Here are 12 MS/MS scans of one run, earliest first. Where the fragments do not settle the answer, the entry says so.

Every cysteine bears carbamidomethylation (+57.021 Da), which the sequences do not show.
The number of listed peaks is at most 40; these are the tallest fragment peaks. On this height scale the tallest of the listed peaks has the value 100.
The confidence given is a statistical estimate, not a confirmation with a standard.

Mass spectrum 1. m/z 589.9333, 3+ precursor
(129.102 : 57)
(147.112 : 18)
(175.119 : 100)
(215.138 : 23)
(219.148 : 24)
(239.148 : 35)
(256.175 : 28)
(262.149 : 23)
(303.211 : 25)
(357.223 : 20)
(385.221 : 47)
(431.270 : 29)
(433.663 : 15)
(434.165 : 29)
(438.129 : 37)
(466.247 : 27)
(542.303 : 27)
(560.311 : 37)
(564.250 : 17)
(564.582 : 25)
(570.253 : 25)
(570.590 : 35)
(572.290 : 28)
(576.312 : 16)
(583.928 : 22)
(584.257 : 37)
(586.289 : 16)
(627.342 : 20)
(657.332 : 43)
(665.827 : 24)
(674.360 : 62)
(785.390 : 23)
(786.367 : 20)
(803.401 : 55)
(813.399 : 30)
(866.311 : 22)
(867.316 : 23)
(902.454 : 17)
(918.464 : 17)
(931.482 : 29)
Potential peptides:
1) VRELEGEVENEQKR with an iron(III) ion in place of three protons (+52.911 Da) (unlocalised) (confidence 0.90)
Peak annotations:
(129.102 : 57) "unassigned"
(147.112 : 18) "unassigned"
(175.119 : 100) "y1"
(215.138 : 23) "unassigned"
(219.148 : 24) "unassigned"
(239.148 : 35) "b2-17"
(256.175 : 28) "b2"
(262.149 : 23) "unassigned"
(303.211 : 25) "y2"
(357.223 : 20) "unassigned"
(385.221 : 47) "unassigned"
(431.270 : 29) "y3"
(433.663 : 15) "b7^2+"
(434.165 : 29) "unassigned"
(438.129 : 37) "b3"
(466.247 : 27) "unassigned"
(542.303 : 27) "y4-18"
(560.311 : 37) "y4"
(564.250 : 17) "unassigned"
(564.582 : 25) "unassigned"
(570.253 : 25) "unassigned"
(570.590 : 35) "unassigned"
(572.290 : 28) "unassigned"
(576.312 : 16) "unassigned"
(583.928 : 22) "p-18^3+"
(584.257 : 37) "p-17^3+"
(586.289 : 16) "unassigned"
(627.342 : 20) "unassigned"
(657.332 : 43) "y5-17"
(665.827 : 24) "y11^2+"
(674.360 : 62) "y5"
(785.390 : 23) "y6-18"
(786.367 : 20) "y6-17"
(803.401 : 55) "y6"
(813.399 : 30) "unassigned"
(866.311 : 22) "b7"
(867.316 : 23) "b7 13C"
(902.454 : 17) "y7"
(918.464 : 17) "unassigned"
(931.482 : 29) "unassigned"

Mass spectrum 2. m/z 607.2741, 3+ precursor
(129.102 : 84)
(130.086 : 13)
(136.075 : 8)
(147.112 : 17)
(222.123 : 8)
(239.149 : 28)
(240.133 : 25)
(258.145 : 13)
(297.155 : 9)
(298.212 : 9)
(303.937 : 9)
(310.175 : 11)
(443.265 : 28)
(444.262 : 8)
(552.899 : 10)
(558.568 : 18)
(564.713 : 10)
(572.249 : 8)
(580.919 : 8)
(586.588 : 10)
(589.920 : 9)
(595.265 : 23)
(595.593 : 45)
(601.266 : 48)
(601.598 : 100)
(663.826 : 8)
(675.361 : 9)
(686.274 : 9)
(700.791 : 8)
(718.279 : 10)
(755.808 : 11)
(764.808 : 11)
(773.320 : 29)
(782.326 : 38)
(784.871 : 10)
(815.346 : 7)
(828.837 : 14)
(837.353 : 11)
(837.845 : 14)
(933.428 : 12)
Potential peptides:
1) QKYEETQAELEASQK with a potassium ion in place of a proton (+37.956 Da) (unlocalised) (confidence 0.40)
2) another sequence or form (confidence 0.60)
Peak annotations:
(129.102 : 84) "y1-18"
(130.086 : 13) "y1-17"
(136.075 : 8) "imm(Y)"
(147.112 : 17) "y1"
(222.123 : 8) "unassigned"
(239.149 : 28) "b2-18"
(240.133 : 25) "b2-17"
(258.145 : 13) "y2-17"
(297.155 : 9) "unassigned"
(298.212 : 9) "unassigned"
(303.937 : 9) "unassigned"
(310.175 : 11) "unassigned"
(443.265 : 28) "unassigned"
(444.262 : 8) "unassigned"
(552.899 : 10) "unassigned"
(558.568 : 18) "unassigned"
(564.713 : 10) "b9-17^2+"
(572.249 : 8) "unassigned"
(580.919 : 8) "unassigned"
(586.588 : 10) "unassigned"
(589.920 : 9) "unassigned"
(595.265 : 23) "unassigned"
(595.593 : 45) "unassigned"
(601.266 : 48) "p-18^3+"
(601.598 : 100) "p-17^3+"
(663.826 : 8) "unassigned"
(675.361 : 9) "y6"
(686.274 : 9) "unassigned"
(700.791 : 8) "y12^2+"
(718.279 : 10) "unassigned"
(755.808 : 11) "unassigned"
(764.808 : 11) "b13-17^2+"
(773.320 : 29) "b13^2+"
(782.326 : 38) "y13^2+"
(784.871 : 10) "unassigned"
(815.346 : 7) "unassigned"
(828.837 : 14) "b14-17^2+"
(837.353 : 11) "b14^2+"
(837.845 : 14) "y14-17^2+"
(933.428 : 12) "unassigned"

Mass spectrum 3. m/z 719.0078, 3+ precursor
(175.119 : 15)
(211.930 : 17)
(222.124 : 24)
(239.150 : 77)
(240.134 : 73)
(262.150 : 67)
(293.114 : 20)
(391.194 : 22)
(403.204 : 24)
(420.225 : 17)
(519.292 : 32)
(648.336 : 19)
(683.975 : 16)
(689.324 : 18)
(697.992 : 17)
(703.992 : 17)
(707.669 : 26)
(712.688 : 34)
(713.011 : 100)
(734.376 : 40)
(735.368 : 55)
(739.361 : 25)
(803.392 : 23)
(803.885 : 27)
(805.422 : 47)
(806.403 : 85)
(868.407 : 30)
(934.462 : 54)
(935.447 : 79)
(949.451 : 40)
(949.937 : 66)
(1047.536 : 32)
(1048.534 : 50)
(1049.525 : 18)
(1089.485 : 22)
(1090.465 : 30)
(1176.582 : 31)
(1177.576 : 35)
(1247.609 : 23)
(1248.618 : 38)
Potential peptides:
1) QKYEETQAELEASQ[Deamidated]KESR (confidence 0.99)
Calculated mass: 2154.0077 Da; Order not fixed by the main ion series: Q1-K2, T6-Q7
Peak annotations:
(175.119 : 15) "y1"
(211.930 : 17) "unassigned"
(222.124 : 24) "unassigned"
(239.150 : 77) "b2-18"
(240.134 : 73) "b2-17"
(262.150 : 67) "y2"
(293.114 : 20) "internal YE"
(391.194 : 22) "y3"
(403.204 : 24) "b3-17"
(420.225 : 17) "b3"
(519.292 : 32) "y4"
(648.336 : 19) "y5"
(683.975 : 16) "unassigned"
(689.324 : 18) "unassigned"
(697.992 : 17) "unassigned"
(703.992 : 17) "unassigned"
(707.669 : 26) "unassigned"
(712.688 : 34) "unassigned"
(713.011 : 100) "p-18^3+"
(734.376 : 40) "unassigned"
(735.368 : 55) "y6"
(739.361 : 25) "y13^2+"
(803.392 : 23) "unassigned"
(803.885 : 27) "y14^2+"
(805.422 : 47) "unassigned"
(806.403 : 85) "y7"
(868.407 : 30) "y15^2+"
(934.462 : 54) "unassigned"
(935.447 : 79) "y8"
(949.451 : 40) "unassigned"
(949.937 : 66) "y16^2+"
(1047.536 : 32) "unassigned"
(1048.534 : 50) "y9"
(1049.525 : 18) "unassigned"
(1089.485 : 22) "b9-18"
(1090.465 : 30) "b9-17"
(1176.582 : 31) "unassigned"
(1177.576 : 35) "y10"
(1247.609 : 23) "unassigned"
(1248.618 : 38) "y11"

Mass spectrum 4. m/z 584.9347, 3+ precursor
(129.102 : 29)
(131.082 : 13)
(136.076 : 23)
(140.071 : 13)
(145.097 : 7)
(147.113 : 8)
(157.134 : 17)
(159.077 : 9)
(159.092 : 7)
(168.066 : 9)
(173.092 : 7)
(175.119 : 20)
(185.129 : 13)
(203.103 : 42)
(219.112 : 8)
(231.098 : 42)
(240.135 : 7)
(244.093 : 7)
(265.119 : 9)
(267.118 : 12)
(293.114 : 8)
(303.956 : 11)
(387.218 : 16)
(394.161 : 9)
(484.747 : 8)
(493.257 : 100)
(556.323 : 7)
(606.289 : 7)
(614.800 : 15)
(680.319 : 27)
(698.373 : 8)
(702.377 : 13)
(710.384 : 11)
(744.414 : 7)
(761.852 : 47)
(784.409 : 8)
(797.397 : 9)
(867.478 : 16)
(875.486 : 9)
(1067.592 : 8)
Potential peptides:
1) TEYMQDPDEEALRR (confidence 0.90)
Calculated mass: 1751.7785 Da; Order not fixed by the main ion series: T1-E2, Q5-D6, P7-D8, E9-R13
Peak annotations:
(129.102 : 29) "unassigned"
(131.082 : 13) "unassigned"
(136.076 : 23) "imm(Y)"
(140.071 : 13) "unassigned"
(145.097 : 7) "unassigned"
(147.113 : 8) "unassigned"
(157.134 : 17) "internal AL-28"
(159.077 : 9) "unassigned"
(159.092 : 7) "unassigned"
(168.066 : 9) "unassigned"
(173.092 : 7) "unassigned"
(175.119 : 20) "y1"
(185.129 : 13) "internal AL"
(203.103 : 42) "a2"
(219.112 : 8) "unassigned"
(231.098 : 42) "b2"
(240.135 : 7) "unassigned"
(244.093 : 7) "internal QD"
(265.119 : 9) "internal EY-28"
(267.118 : 12) "unassigned"
(293.114 : 8) "internal EY"
(303.956 : 11) "unassigned"
(387.218 : 16) "y6^2+"
(394.161 : 9) "b3"
(484.747 : 8) "y8-17^2+"
(493.257 : 100) "y8^2+"
(556.323 : 7) "unassigned"
(606.289 : 7) "y10-17^2+"
(614.800 : 15) "y10^2+"
(680.319 : 27) "y11^2+"
(698.373 : 8) "unassigned"
(702.377 : 13) "unassigned"
(710.384 : 11) "unassigned"
(744.414 : 7) "unassigned"
(761.852 : 47) "y12^2+"
(784.409 : 8) "unassigned"
(797.397 : 9) "unassigned"
(867.478 : 16) "unassigned"
(875.486 : 9) "unassigned"
(1067.592 : 8) "unassigned"

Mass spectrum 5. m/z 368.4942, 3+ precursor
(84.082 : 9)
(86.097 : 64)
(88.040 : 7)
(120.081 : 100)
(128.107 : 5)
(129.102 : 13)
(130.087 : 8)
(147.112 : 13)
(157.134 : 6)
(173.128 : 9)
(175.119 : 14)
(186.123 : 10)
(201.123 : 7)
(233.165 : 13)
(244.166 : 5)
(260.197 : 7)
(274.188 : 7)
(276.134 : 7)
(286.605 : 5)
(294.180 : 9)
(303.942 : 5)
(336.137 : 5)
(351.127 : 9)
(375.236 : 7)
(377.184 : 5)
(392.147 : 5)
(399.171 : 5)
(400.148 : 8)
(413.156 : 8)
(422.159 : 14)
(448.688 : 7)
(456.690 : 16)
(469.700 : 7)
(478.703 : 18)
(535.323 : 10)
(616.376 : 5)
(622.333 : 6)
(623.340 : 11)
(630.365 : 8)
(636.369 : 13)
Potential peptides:
1) FLGDEETVR and a calcium ion in place of two protons (+37.947 Da), position not fixed by the fragments (confidence 0.90)
Peak annotations:
(84.082 : 9) "unassigned"
(86.097 : 64) "imm(L/I)"
(88.040 : 7) "imm(D)"
(120.081 : 100) "imm(F)"
(128.107 : 5) "unassigned"
(129.102 : 13) "unassigned"
(130.087 : 8) "unassigned"
(147.112 : 13) "unassigned"
(157.134 : 6) "unassigned"
(173.128 : 9) "internal TV-28"
(175.119 : 14) "y1"
(186.123 : 10) "unassigned"
(201.123 : 7) "internal TV"
(233.165 : 13) "a2"
(244.166 : 5) "unassigned"
(260.197 : 7) "unassigned"
(274.188 : 7) "y2"
(276.134 : 7) "unassigned"
(286.605 : 5) "unassigned"
(294.180 : 9) "unassigned"
(303.942 : 5) "unassigned"
(336.137 : 5) "y5^2+"
(351.127 : 9) "unassigned"
(375.236 : 7) "y3"
(377.184 : 5) "unassigned"
(392.147 : 5) "unassigned"
(399.171 : 5) "unassigned"
(400.148 : 8) "unassigned"
(413.156 : 8) "y7-18^2+"
(422.159 : 14) "y7^2+"
(448.688 : 7) "unassigned"
(456.690 : 16) "unassigned"
(469.700 : 7) "y8-18^2+"
(478.703 : 18) "y8^2+"
(535.323 : 10) "unassigned"
(616.376 : 5) "unassigned"
(622.333 : 6) "unassigned"
(623.340 : 11) "unassigned"
(630.365 : 8) "unassigned"
(636.369 : 13) "unassigned"

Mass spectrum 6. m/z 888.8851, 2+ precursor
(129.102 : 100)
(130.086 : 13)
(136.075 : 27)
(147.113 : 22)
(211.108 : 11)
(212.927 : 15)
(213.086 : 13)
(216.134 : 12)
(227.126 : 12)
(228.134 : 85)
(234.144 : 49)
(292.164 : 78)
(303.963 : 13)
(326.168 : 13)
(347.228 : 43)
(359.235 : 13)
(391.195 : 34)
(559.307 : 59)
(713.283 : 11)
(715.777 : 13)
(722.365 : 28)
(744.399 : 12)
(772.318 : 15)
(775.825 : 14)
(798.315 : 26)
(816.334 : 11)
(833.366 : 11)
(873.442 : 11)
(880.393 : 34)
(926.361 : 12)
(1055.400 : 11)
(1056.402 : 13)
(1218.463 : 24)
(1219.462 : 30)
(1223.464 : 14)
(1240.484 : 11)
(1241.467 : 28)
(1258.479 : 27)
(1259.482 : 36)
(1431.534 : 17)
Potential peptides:
1) LNYKPQEEYPDLSK, carrying an iron(III) ion in place of three protons (+52.911 Da) at an undetermined site (confidence 0.90)
Peak annotations:
(129.102 : 100) "y1-18"
(130.086 : 13) "y1-17"
(136.075 : 27) "imm(Y)"
(147.113 : 22) "y1"
(211.108 : 11) "b2-17"
(212.927 : 15) "unassigned"
(213.086 : 13) "internal PD"
(216.134 : 12) "y2-18"
(227.126 : 12) "unassigned"
(228.134 : 85) "b2"
(234.144 : 49) "y2"
(292.164 : 78) "internal YK"
(303.963 : 13) "unassigned"
(326.168 : 13) "unassigned"
(347.228 : 43) "y3"
(359.235 : 13) "unassigned"
(391.195 : 34) "b3"
(559.307 : 59) "y5"
(713.283 : 11) "unassigned"
(715.777 : 13) "b11^2+"
(722.365 : 28) "y6"
(744.399 : 12) "b6"
(772.318 : 15) "b12^2+"
(775.825 : 14) "unassigned"
(798.315 : 26) "unassigned"
(816.334 : 11) "unassigned"
(833.366 : 11) "unassigned"
(873.442 : 11) "unassigned"
(880.393 : 34) "unassigned"
(926.361 : 12) "b7"
(1055.400 : 11) "b8"
(1056.402 : 13) "b8 13C"
(1218.463 : 24) "b9"
(1219.462 : 30) "b9 13C"
(1223.464 : 14) "unassigned"
(1240.484 : 11) "unassigned"
(1241.467 : 28) "y10-17"
(1258.479 : 27) "y10"
(1259.482 : 36) "y10 13C"
(1431.534 : 17) "unassigned"

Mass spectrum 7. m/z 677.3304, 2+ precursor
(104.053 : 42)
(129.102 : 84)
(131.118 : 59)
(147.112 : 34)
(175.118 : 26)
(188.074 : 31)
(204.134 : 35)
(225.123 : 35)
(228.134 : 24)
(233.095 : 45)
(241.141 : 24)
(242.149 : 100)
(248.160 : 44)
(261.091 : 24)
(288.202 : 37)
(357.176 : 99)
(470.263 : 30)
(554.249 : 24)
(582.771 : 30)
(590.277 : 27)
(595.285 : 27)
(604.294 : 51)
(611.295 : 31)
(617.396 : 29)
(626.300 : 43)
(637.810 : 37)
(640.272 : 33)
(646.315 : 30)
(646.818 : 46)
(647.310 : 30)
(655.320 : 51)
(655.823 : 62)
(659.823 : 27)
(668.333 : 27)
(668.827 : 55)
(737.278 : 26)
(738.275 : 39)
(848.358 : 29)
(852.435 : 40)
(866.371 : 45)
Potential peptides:
1) LQDLVDKLQTK with an iron(III) ion in place of three protons (+52.911 Da) (unlocalised) (confidence 0.90)
Peak annotations:
(104.053 : 42) "unassigned"
(129.102 : 84) "y1-18"
(131.118 : 59) "unassigned"
(147.112 : 34) "y1"
(175.118 : 26) "unassigned"
(188.074 : 31) "unassigned"
(204.134 : 35) "unassigned"
(225.123 : 35) "b2-17"
(228.134 : 24) "unassigned"
(233.095 : 45) "unassigned"
(241.141 : 24) "unassigned"
(242.149 : 100) "b2"
(248.160 : 44) "y2"
(261.091 : 24) "unassigned"
(288.202 : 37) "unassigned"
(357.176 : 99) "b3"
(470.263 : 30) "b4"
(554.249 : 24) "unassigned"
(582.771 : 30) "unassigned"
(590.277 : 27) "unassigned"
(595.285 : 27) "unassigned"
(604.294 : 51) "unassigned"
(611.295 : 31) "unassigned"
(617.396 : 29) "y5"
(626.300 : 43) "unassigned"
(637.810 : 37) "unassigned"
(640.272 : 33) "unassigned"
(646.315 : 30) "unassigned"
(646.818 : 46) "unassigned"
(647.310 : 30) "unassigned"
(655.320 : 51) "unassigned"
(655.823 : 62) "unassigned"
(659.823 : 27) "unassigned"
(668.333 : 27) "unassigned"
(668.827 : 55) "unassigned"
(737.278 : 26) "unassigned"
(738.275 : 39) "unassigned"
(848.358 : 29) "unassigned"
(852.435 : 40) "unassigned"
(866.371 : 45) "unassigned"

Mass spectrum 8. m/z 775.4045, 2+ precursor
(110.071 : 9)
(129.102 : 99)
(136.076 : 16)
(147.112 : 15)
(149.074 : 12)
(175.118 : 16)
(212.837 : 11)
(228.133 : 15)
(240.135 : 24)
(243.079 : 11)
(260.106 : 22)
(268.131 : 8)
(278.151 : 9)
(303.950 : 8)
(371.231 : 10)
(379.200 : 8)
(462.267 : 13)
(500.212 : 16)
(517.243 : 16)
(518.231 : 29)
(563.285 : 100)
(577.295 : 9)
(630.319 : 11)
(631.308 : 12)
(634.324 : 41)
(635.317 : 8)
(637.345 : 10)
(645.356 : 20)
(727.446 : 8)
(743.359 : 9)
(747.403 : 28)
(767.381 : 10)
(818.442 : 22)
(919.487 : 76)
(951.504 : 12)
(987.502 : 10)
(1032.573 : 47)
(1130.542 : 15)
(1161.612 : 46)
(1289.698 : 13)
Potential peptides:
1) MQKEITALAPSTMK picked at isotope +1 (confidence 0.70)
2) MQ[Deamidated]KEITALAPSTMK (confidence 0.20)
Peak annotations for the first candidate:
(110.071 : 9) "unassigned"
(129.102 : 99) "y1-18"
(136.076 : 16) "unassigned"
(147.112 : 15) "y1"
(149.074 : 12) "unassigned"
(175.118 : 16) "unassigned"
(212.837 : 11) "unassigned"
(228.133 : 15) "unassigned"
(240.135 : 24) "unassigned"
(243.079 : 11) "b2-17"
(260.106 : 22) "b2"
(268.131 : 8) "unassigned"
(278.151 : 9) "y2"
(303.950 : 8) "unassigned"
(371.231 : 10) "unassigned"
(379.200 : 8) "y3"
(462.267 : 13) "unassigned"
(500.212 : 16) "b4-17"
(517.243 : 16) "b4"
(518.231 : 29) "unassigned"
(563.285 : 100) "y5"
(577.295 : 9) "b11-17^2+"
(630.319 : 11) "b5"
(631.308 : 12) "unassigned"
(634.324 : 41) "y6"
(635.317 : 8) "unassigned"
(637.345 : 10) "unassigned"
(645.356 : 20) "y12^2+"
(727.446 : 8) "unassigned"
(743.359 : 9) "unassigned"
(747.403 : 28) "y7"
(767.381 : 10) "unassigned"
(818.442 : 22) "y8"
(919.487 : 76) "y9"
(951.504 : 12) "unassigned"
(987.502 : 10) "unassigned"
(1032.573 : 47) "y10"
(1130.542 : 15) "unassigned"
(1161.612 : 46) "y11"
(1289.698 : 13) "y12"

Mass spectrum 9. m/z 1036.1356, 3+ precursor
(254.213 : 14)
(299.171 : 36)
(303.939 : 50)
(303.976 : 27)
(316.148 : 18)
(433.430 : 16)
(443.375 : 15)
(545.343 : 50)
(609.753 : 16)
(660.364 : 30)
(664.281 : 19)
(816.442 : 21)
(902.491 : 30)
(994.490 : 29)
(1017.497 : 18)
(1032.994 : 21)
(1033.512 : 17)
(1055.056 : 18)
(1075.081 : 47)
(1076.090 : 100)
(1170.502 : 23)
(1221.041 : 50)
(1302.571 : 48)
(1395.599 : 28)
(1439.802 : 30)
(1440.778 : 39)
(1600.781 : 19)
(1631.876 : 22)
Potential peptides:
1) SDIGQYTCDCGTDQTSGKLDIEDREIK picked at isotope +2 (confidence 0.90)
Calculated mass: 3103.3710 Da; Order not fixed by the main ion series: S1-I3, G4-Q5, T7-D9, C10-D13, Q14-D20, I21-E22, R24-K27
Peak annotations:
(254.213 : 14) "unassigned"
(299.171 : 36) "internal IGQ"
(303.939 : 50) "unassigned"
(303.976 : 27) "unassigned"
(316.148 : 18) "b3"
(433.430 : 16) "unassigned"
(443.375 : 15) "unassigned"
(545.343 : 50) "y4"
(609.753 : 16) "unassigned"
(660.364 : 30) "y5"
(664.281 : 19) "b6"
(816.442 : 21) "y14^2+"
(902.491 : 30) "y7"
(994.490 : 29) "unassigned"
(1017.497 : 18) "unassigned"
(1032.994 : 21) "y18^2+"
(1033.512 : 17) "unassigned"
(1055.056 : 18) "unassigned"
(1075.081 : 47) "unassigned"
(1076.090 : 100) "unassigned"
(1170.502 : 23) "unassigned"
(1221.041 : 50) "y21^2+"
(1302.571 : 48) "y22^2+"
(1395.599 : 28) "unassigned"
(1439.802 : 30) "unassigned"
(1440.778 : 39) "unassigned"
(1600.781 : 19) "unassigned"
(1631.876 : 22) "y14"

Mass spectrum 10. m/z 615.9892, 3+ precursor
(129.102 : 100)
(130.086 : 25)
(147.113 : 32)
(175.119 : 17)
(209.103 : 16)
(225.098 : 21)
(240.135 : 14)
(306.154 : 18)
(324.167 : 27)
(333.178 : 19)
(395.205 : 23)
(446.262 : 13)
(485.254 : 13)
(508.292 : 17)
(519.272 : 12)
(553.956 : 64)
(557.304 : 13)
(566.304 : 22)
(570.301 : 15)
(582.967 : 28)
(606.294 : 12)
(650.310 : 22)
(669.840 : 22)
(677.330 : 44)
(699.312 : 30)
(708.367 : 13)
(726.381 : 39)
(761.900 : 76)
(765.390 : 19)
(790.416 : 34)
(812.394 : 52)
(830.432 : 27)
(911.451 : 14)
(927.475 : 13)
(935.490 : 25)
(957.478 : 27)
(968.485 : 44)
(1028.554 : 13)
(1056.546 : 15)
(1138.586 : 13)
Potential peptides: none found

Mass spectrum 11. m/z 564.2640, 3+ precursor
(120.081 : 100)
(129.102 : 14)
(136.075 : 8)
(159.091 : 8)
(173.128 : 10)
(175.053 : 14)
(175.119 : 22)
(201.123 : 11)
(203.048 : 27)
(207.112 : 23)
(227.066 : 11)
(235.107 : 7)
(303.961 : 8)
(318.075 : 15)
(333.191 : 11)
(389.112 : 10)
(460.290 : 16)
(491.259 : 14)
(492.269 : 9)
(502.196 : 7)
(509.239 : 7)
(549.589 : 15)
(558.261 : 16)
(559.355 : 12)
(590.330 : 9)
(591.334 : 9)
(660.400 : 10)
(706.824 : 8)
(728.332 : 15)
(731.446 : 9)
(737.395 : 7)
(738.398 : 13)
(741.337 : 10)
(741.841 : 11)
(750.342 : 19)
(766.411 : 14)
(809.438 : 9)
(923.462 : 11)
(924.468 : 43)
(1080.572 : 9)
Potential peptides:
1) FSNEEIAMATVTALR with a calcium ion in place of two protons (+37.947 Da) (unlocalised) (confidence 0.40)
2) another sequence or form (confidence 0.60)
Peak annotations:
(120.081 : 100) "imm(F)"
(129.102 : 14) "unassigned"
(136.075 : 8) "unassigned"
(159.091 : 8) "unassigned"
(173.128 : 10) "unassigned"
(175.053 : 14) "unassigned"
(175.119 : 22) "y1"
(201.123 : 11) "unassigned"
(203.048 : 27) "unassigned"
(207.112 : 23) "a2"
(227.066 : 11) "unassigned"
(235.107 : 7) "b2"
(303.961 : 8) "unassigned"
(318.075 : 15) "unassigned"
(333.191 : 11) "unassigned"
(389.112 : 10) "unassigned"
(460.290 : 16) "y4"
(491.259 : 14) "unassigned"
(492.269 : 9) "unassigned"
(502.196 : 7) "unassigned"
(509.239 : 7) "unassigned"
(549.589 : 15) "unassigned"
(558.261 : 16) "p-18^3+"
(559.355 : 12) "y5"
(590.330 : 9) "unassigned"
(591.334 : 9) "unassigned"
(660.400 : 10) "y6"
(706.824 : 8) "unassigned"
(728.332 : 15) "unassigned"
(731.446 : 9) "y7"
(737.395 : 7) "unassigned"
(738.398 : 13) "unassigned"
(741.337 : 10) "unassigned"
(741.841 : 11) "unassigned"
(750.342 : 19) "unassigned"
(766.411 : 14) "unassigned"
(809.438 : 9) "unassigned"
(923.462 : 11) "unassigned"
(924.468 : 43) "unassigned"
(1080.572 : 9) "unassigned"

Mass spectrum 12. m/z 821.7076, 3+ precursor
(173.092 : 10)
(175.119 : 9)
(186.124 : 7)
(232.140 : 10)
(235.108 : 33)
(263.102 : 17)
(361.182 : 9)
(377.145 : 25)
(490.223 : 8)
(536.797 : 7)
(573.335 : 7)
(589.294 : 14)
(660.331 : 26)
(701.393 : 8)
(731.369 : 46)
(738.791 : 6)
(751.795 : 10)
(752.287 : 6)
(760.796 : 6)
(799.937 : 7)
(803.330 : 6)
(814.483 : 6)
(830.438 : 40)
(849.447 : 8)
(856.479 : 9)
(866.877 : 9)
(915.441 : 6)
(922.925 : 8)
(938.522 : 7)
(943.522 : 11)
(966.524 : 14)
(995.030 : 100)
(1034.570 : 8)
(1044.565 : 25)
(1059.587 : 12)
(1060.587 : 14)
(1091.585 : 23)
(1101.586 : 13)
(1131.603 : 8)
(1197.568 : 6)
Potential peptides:
1) TASEMVLADDNFSTIVAAVEEGR plus a potassium ion in place of a proton (+37.956 Da), site not determined (confidence 0.90)
Peak annotations:
(173.092 : 10) "b2"
(175.119 : 9) "y1"
(186.124 : 7) "unassigned"
(232.140 : 10) "y2"
(235.108 : 33) "unassigned"
(263.102 : 17) "unassigned"
(361.182 : 9) "y3"
(377.145 : 25) "unassigned"
(490.223 : 8) "y4"
(536.797 : 7) "unassigned"
(573.335 : 7) "unassigned"
(589.294 : 14) "y5"
(660.331 : 26) "y6"
(701.393 : 8) "unassigned"
(731.369 : 46) "y7"
(738.791 : 6) "unassigned"
(751.795 : 10) "unassigned"
(752.287 : 6) "unassigned"
(760.796 : 6) "unassigned"
(799.937 : 7) "unassigned"
(803.330 : 6) "unassigned"
(814.483 : 6) "unassigned"
(830.438 : 40) "y8"
(849.447 : 8) "unassigned"
(856.479 : 9) "unassigned"
(866.877 : 9) "unassigned"
(915.441 : 6) "unassigned"
(922.925 : 8) "y17^2+"
(938.522 : 7) "unassigned"
(943.522 : 11) "y9"
(966.524 : 14) "unassigned"
(995.030 : 100) "unassigned"
(1034.570 : 8) "unassigned"
(1044.565 : 25) "y10"
(1059.587 : 12) "unassigned"
(1060.587 : 14) "unassigned"
(1091.585 : 23) "unassigned"
(1101.586 : 13) "unassigned"
(1131.603 : 8) "y11"
(1197.568 : 6) "unassigned"

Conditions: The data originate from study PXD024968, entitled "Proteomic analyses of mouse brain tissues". The sample material stems from Mus musculus. Tissue proteins run briefly into an SDS-PAGE gel, single band excised, trypsin digested; label-free shotgun LC-MS/MS on a Q Exactive HF; Mascot search against mouse SwissProt. Enzyme: trypsin. Recorded with HCD fragmentation (instrument: Q Exactive HF).